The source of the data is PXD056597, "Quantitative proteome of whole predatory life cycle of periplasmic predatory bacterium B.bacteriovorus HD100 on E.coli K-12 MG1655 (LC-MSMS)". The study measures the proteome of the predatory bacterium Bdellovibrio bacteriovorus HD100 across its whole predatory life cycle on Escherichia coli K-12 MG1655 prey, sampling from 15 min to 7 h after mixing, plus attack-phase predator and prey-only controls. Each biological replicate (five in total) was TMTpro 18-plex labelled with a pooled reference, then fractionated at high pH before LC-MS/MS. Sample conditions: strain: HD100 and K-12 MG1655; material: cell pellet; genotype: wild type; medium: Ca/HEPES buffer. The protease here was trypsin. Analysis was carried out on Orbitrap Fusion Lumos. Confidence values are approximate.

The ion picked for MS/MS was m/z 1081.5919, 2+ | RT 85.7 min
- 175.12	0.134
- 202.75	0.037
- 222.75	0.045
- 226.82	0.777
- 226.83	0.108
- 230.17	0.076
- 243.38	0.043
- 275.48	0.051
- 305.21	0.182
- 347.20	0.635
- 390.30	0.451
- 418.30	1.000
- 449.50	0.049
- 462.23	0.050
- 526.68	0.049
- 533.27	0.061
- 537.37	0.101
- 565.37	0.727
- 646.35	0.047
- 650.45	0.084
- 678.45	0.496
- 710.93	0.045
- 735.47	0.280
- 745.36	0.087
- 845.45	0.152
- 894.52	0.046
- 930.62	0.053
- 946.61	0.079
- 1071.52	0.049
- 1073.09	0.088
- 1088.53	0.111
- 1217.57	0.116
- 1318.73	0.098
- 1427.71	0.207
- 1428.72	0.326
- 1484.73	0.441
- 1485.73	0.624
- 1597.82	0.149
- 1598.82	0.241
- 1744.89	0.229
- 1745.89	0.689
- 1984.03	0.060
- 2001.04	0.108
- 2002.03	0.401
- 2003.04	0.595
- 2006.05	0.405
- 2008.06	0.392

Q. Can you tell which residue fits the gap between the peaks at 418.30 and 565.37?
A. The peaks are 147.07 apart, matching phenylalanine (F) with residue mass 147.07.

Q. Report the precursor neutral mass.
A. 2161.169 Da; that is (m/z − 1.00728) times 2.

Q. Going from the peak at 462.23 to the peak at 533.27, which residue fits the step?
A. Measured gap 71.04 versus residue mass 71.04: a match to alanine (A).

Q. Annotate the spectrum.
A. y1 +R 175.12, y3 +AT 347.20, y4 +D 462.23, y5 +A 533.27, y6 +L 646.35, y8 +AQ 845.45, y10 +NE 1088.53, y11 +E 1217.57, y13 +PI 1427.71, y14 +G 1484.73, y15 +L 1597.82, y16 +F 1744.89, b1 +[TMTpro]-I 418.30, b2 +F 565.37, b3 +L 678.45, b4 +G 735.47, a1 390.30, a2 537.37, a3 650.45, p-NH3^2 1073.09, whole tag 305.21, y13 iso1 1428.72, y14 iso1 1485.73, y15 iso1 1598.82

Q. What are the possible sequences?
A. [TMTpro]-IFLGPIENEAQLADATR
ID confidence: firm, 98%

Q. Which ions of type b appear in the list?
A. b1, b2, b3 and b4.